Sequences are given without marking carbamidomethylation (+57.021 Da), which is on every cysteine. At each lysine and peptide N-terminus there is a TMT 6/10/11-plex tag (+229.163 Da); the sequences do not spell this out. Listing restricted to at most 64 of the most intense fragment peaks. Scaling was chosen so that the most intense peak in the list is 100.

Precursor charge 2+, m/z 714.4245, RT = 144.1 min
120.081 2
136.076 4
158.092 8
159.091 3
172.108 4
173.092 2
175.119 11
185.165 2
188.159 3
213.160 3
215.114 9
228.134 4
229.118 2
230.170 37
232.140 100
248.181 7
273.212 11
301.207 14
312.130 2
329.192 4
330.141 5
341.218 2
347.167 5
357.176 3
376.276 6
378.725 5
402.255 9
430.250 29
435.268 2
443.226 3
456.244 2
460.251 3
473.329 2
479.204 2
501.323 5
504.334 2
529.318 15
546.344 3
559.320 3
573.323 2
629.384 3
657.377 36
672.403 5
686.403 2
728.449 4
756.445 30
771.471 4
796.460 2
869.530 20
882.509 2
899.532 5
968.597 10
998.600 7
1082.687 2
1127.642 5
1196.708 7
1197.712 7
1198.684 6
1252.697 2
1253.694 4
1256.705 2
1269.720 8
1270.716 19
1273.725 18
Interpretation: AEVQVLVLDGR [firm]
Elemental formula: C60[13C]4H111N16[15N]O19; Monoisotopic mass: 1426.8347 Da; Error: -0.2 ppm; Matched intensity: 78%; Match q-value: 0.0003; Residues whose order the peaks leave open: none
Identified fragments: y1 +R = 175.119, y2 +G = 232.140, y3 +D = 347.167, y4 +L = 460.251, y5 +V = 559.320, y6 +L = 672.403, y7 +V = 771.471, y8 +Q = 899.532, y9 +V = 998.600, y10 +E = 1127.642, b1 +A = 301.207, b2 +E = 430.250, b3 +V = 529.318, b4 +Q = 657.377, b5 +V = 756.445, b6 +L = 869.530, b7 +V = 968.597, b9 +LD = 1196.708, y1-NH3 = 158.092, y2-NH3 = 215.114, y3-NH3 = 330.141, y4-NH3 = 443.226, y8-NH3 = 882.509, a1 = 273.212, a2 = 402.255, a3 = 501.323, a4 = 629.384, a5 = 728.449, int. VL-CO = 185.165, int. VL = 213.160, int. VQ = 228.134, int. EV = 229.118, int. QVL = 341.218, int. EVQ = 357.176, int. EVQV = 456.244, intact tag = 230.170, b9 isotope = 1197.712

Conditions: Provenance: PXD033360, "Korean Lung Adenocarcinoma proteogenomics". The origin of the sample is Homo sapiens. Sample details: material: lung tissue; clinical group: never-smoker lung adenocarcinoma without EGFR or ALK alteration; extract: tryptic peptides, high-pH reversed-phase fraction, global proteome; fraction: 10. Protein digestion was performed with trypsin. Instrument: Q Exactive, HCD.